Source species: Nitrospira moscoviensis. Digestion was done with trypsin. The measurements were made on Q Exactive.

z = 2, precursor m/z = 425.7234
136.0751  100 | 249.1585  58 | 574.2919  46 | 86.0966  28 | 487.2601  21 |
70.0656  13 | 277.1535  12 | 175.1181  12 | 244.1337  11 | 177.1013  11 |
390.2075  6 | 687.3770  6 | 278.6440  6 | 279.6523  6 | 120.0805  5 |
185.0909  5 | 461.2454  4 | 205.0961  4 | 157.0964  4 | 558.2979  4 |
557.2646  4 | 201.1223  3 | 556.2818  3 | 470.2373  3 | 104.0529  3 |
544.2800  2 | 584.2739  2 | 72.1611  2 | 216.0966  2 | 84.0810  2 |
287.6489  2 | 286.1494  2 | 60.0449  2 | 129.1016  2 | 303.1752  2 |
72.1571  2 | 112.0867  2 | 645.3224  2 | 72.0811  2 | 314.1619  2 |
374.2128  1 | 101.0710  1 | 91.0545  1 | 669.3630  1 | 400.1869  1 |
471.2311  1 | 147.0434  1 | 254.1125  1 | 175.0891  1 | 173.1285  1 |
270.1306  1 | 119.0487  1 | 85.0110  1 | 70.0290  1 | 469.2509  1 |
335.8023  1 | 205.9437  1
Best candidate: YLSPSQR [almost certain]
Mods: none
Calculated mass: 849.4345 Da
Bonds covered: 6 of 6
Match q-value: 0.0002
Protein: Type II secretion system core protein G (gspG, A0A0K2GCE2)
Species: Nitrospira moscoviensis
Measured neutral mass: 849.432 Da
Ion assignments:
136.0751  100 "Y immonium" | 249.1585  58 "a2" | 574.2919  46 "y5" | 86.0966  28 "L/I immonium" | 487.2601  21 "y4" |
70.0656  13 "P immonium" | 277.1535  12 "b2" | 175.1181  12 "y1" | 244.1337  11 "y4(2+)" | 177.1013  11 "?" |
390.2075  6 "y3" | 687.3770  6 "y6" | 278.6440  6 "y5-H2O(2+)" | 279.6523  6 "?" | 120.0805  5 "?" |
185.0909  5 "int(SP)" | 461.2454  4 "?" | 205.0961  4 "?" | 157.0964  4 "int(SP-CO)" | 558.2979  4 "?" |
557.2646  4 "y5-NH3" | 201.1223  3 "int(LS)" | 556.2818  3 "y5-H2O" | 470.2373  3 "y4-NH3" | 104.0529  3 "?" |
544.2800  2 "?" | 584.2739  2 "?" | 72.1611  2 "?" | 216.0966  2 "int(SQ)" | 84.0810  2 "?" |
287.6489  2 "y5(2+)" | 286.1494  2 "y2-NH3" | 60.0449  2 "S immonium" | 129.1016  2 "?" | 303.1752  2 "y2" |
72.1571  2 "?" | 112.0867  2 "R-NH3 immonium" | 645.3224  2 "?" | 72.0811  2 "?" | 314.1619  2 "?" |
374.2128  1 "?" | 101.0710  1 "Q immonium" | 91.0545  1 "?" | 669.3630  1 "y6-H2O" | 400.1869  1 "?" |
471.2311  1 "?" | 147.0434  1 "?" | 254.1125  1 "?" | 175.0891  1 "?" | 173.1285  1 "int(LS-CO)" |
270.1306  1 "?" | 119.0487  1 "?" | 85.0110  1 "?" | 70.0290  1 "?" | 469.2509  1 "y4-H2O" |
335.8023  1 "?" | 205.9437  1 "?"